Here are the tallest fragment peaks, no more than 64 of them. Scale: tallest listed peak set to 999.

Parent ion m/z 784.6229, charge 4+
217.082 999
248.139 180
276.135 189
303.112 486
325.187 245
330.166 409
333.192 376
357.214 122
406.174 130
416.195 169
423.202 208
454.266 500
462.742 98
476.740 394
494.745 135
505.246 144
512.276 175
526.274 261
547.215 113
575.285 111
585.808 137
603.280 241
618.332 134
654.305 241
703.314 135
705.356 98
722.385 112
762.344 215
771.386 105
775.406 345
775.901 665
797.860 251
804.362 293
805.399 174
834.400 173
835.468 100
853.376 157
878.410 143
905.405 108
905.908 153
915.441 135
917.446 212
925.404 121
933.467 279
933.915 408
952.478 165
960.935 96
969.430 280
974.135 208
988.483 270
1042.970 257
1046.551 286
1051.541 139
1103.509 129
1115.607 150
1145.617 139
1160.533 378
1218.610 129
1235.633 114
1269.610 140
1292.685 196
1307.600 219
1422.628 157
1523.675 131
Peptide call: SEIIDKHEVFAGSQATDFGDALTRHDEF
Confidence in the match: secure, 99%
PTMs: none
Precursor mass error: +1.4 ppm
Explained intensity: 50%
Cleavages seen: 18 of 27
Protein match: Reticulocalbin-3 (NEMVEDRAFT_v1g174458, A7SUH8)
Precursor neutral mass: 3134.462 Da
Order not shown by the fragments: S1-E2, I4-E8, S13-Q14, H25-F28
Peak identities:
b2	217.082
FAG internal	276.135
b3	330.166
IDK internal	357.214
b8 2+	476.740
y8 2+	494.745
b9 2+	526.274
y4	547.215
y11 2+	654.305
y5	703.314
y13 2+	762.344
b14 2+	771.386
y14 2+	797.860
y6	804.362
y15-NH3 2+	853.376
y16 2+	905.405
y16 2+ isotope	905.908
y7	917.446
y17-NH3 2+	925.404
y17 2+	933.915
b8	952.478
y18 2+	969.430
y8	988.483
y19 2+	1042.970
b9	1051.541
y9	1103.509
y10	1160.533
y11	1307.600
y12	1422.628
y13	1523.675

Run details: Species of origin: Nematostella vectensis. The enzyme used for digestion was trypsin. Acquired on Q Exactive with HCD.